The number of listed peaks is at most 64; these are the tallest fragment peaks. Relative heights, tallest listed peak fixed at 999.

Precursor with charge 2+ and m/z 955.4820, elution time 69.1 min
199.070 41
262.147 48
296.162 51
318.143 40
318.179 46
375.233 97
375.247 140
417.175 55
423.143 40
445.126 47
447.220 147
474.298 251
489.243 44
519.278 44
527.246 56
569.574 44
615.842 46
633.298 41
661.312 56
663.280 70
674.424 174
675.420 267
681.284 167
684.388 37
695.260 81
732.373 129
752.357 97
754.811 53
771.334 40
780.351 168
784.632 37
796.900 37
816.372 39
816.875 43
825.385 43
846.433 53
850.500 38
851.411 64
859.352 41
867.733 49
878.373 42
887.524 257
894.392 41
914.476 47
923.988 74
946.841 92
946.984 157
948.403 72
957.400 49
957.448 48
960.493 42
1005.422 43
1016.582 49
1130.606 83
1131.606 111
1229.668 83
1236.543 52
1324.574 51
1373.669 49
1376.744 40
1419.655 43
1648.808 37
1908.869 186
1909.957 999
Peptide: AFVESM(ox)VNENVSLVISR
How sure: high
Other candidates: -
Molecular formula: C82H136N22O28S; Theoretical neutral mass: 1908.9615 Da; Intensity explained: 56%; Bond coverage: 11 of 16; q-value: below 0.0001; Source protein: COP9 signalosome complex subunit 4 (COPS4, Q3SZA0); Residues the ladder does not order: A1-F2, S5-M6, N10-V11, S12-L13, S16-R17
Peak annotations:
| m/z | ion |
|---|---|
| 262.147 | y2 +SR |
| 375.233 | y3 +I |
| 474.298 | y4 +V |
| 674.424 | y6 +SL |
| 887.524 | y8 +NV |
| 1016.582 | y9 +E |
| 1130.606 | y10 +N |
| 1229.668 | y11 +V |
| 732.373 | y13^2 +SM(ox) |
| 796.900 | y14^2 +E |
| 846.433 | y15^2 +V |
| 318.179 | b3 +AFV |
| 447.220 | b4 +E |
| 681.284 | b6 +SM(ox) |
| 780.351 | b7 +V |
| 894.392 | b8 +N |
| 1236.543 | b11 +ENV |
| 1648.808 | b15 |
| 663.280 | b6-18 |
| 1005.422 | b9-18 |
| 1419.655 | b13-17 |
| 752.357 | a7 |
| 1909.957 | prec |
| 1131.606 | y10 M+1 |

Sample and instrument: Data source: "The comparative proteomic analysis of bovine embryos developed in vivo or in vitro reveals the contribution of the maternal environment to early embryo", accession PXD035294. This one is from Bos taurus. Conditions of this sample: material: pool of 4 embryos; time: 4-6 cell stage. enzyme=trypsin. Instrument | timsTOF.